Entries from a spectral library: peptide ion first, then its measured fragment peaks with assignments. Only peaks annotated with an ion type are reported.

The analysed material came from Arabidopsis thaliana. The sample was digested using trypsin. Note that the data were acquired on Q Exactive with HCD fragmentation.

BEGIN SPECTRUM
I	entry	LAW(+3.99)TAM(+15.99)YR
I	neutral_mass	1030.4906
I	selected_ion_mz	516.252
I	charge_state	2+
 Peak m/z Intensity Annotation
-----------------------------
   86.097       100 immonium L/I
  136.076        12 immonium Y
  157.134        46        a2
  175.119         8        y1
  185.128        33        b2
  262.118         5 internal-AW(+3.99)
  338.182         4        y2
  415.186         5  y6-H2O++
  450.706         4  y7-H2O++
  485.219         6        y3
  492.256         9  y4-CH4SO
  556.253        17        y4
  593.304        22  y5-CH4SO
  657.302        40        y5
  783.378        21  y6-CH4SO
  847.376        17        y6
  854.416         9  y7-CH4SO
  918.413        11        y7
END SPECTRUM
Estimated probability: 90%

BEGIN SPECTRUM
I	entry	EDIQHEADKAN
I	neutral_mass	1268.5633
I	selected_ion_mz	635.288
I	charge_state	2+
 Peak m/z Intensity Annotation
-----------------------------
  101.071        54 immonium Q
  110.071        71 immonium H
  133.061        70        y1
  187.071        52    y2-NH3
  204.097        55        y2
  245.077       100        b2
  392.681        50      y7++
  513.257        63      y9++
  518.255        45        y5
  560.255        97 b10-H2O++
  569.262        77     b10++
  626.276        85 precursor-H2O++
  626.779        86 precursor-NH3++
  784.354        65        y7
  920.379        53    b8-H2O
  938.380        63        b8
END SPECTRUM
Estimated probability: 99%